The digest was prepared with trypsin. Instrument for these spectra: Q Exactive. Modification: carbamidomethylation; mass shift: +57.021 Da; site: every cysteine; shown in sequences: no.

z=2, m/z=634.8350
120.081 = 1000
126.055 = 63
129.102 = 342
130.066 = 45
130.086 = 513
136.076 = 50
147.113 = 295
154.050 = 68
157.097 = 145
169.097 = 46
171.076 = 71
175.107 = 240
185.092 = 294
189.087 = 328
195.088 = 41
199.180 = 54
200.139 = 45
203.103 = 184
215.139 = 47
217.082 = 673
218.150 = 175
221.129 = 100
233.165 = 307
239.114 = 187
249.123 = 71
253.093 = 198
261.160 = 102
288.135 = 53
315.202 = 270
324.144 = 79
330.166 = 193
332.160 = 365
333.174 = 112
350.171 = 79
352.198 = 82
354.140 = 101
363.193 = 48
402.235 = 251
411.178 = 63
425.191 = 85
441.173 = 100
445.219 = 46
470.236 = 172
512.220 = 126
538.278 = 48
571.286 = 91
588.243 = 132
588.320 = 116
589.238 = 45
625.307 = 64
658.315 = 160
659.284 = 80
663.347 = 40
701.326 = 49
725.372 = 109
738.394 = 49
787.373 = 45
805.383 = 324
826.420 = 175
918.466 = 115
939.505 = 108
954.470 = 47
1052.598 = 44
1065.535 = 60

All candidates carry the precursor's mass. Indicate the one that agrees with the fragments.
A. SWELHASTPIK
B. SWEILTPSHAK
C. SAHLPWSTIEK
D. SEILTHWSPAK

(D)

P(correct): 99%
Assigned peaks: {"y1-H2O": 129.102, "y1-NH3": 130.086, "y1": 147.113, "a2": 189.087, "y2-H2O": 200.139, "b2": 217.082, "y2": 218.150, "y3": 315.202, "b3": 330.166, "int. LTH": 352.198, "y6++": 363.193, "y4": 402.235, "int. HWS": 411.178, "int. THW": 425.191, "int. LTHW": 538.278, "y5-NH3": 571.286, "y5": 588.320, "b6-H2O": 663.347, "y6": 725.372, "y7": 826.420, "y8": 939.505, "b8": 954.470, "y9": 1052.598}